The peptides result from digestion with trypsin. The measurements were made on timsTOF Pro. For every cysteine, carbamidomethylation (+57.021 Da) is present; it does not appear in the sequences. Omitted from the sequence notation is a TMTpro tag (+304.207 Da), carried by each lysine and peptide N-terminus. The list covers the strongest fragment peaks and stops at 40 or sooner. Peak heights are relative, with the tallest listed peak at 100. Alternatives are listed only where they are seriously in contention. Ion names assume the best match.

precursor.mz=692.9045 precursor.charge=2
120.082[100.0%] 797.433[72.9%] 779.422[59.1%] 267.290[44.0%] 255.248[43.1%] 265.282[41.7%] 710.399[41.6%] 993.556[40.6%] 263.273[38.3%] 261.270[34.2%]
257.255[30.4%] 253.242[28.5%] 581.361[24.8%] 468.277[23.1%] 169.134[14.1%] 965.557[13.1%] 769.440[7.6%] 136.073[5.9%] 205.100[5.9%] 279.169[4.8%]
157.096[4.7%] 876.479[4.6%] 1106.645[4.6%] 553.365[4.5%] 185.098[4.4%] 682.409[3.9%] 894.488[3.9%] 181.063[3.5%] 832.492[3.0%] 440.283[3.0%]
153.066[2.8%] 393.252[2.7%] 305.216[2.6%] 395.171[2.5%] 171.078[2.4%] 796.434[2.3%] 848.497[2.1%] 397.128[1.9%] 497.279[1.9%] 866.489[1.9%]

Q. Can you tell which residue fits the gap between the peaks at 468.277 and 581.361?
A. Peak-to-peak difference 113.084; matches leucine or isoleucine (L/I), residue mass 113.084.

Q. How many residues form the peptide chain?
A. 9 amino acid residues.

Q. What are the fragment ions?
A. y2 279.169, b1 468.277, b2 581.361, b3 710.399, b4 797.433, b5 894.488, b6 993.556, b7 1106.645, b4-H2O 779.422, b5-H2O 876.479, a1 440.283, a2 553.365, a3 682.409, a4 769.440, a5 866.489, a6 965.557, immonium F 120.082, immonium Y 136.073, whole tag 305.216

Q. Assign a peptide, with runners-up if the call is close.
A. YIESPVLFL (99%)

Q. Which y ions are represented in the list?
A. y2.

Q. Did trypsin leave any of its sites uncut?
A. Zero.

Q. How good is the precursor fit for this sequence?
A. The computed m/z is 692.9060; the error is therefore -2.2 ppm.